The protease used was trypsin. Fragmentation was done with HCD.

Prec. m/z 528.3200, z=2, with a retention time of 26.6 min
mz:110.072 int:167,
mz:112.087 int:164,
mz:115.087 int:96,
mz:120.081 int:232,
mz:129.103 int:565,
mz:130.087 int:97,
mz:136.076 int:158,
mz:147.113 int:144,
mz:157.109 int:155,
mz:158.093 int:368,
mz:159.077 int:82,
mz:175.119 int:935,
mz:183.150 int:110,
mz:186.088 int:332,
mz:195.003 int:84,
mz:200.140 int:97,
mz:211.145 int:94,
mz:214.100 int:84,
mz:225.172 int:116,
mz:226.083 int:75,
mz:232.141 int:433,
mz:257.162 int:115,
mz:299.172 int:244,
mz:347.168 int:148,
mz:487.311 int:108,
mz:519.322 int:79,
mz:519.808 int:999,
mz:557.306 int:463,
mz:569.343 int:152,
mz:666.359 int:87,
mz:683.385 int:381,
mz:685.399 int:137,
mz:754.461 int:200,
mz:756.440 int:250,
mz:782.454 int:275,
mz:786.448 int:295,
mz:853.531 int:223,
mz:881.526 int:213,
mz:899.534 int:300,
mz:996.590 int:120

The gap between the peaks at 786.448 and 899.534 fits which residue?
Delta = 113.086; match: leucine or isoleucine (L/I) (residue mass 113.084).

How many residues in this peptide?
It has 9 residues.

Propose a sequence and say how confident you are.
RLGLENVVR [0.99]

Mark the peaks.
175.119 [y(1) +R]; 786.448 [y(7)]; 899.534 [y(8) +L]; 569.343 [b(5)]; 683.385 [b(6) +N]; 782.454 [b(7) +V]; 881.526 [b(8) +V]; 157.109 [y(1)-H2O]; 158.093 [y(1)-NH3]; 257.162 [y(2)-NH3]; 666.359 [b(6)-NH3]; 754.461 [a(7)]; 853.531 [a(8)]; 519.808 [parent-NH3++]; 112.087 [R-NH3 immonium]

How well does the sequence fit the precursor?
The calculated m/z comes out at 528.3196, for an error of +0.7 ppm.

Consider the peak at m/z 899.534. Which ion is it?
m/z 899.534 = y(8); the last 8 residues (LGLENVVR), charge 1+.

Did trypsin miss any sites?
Missed cleavages: 1; C-terminal to R1.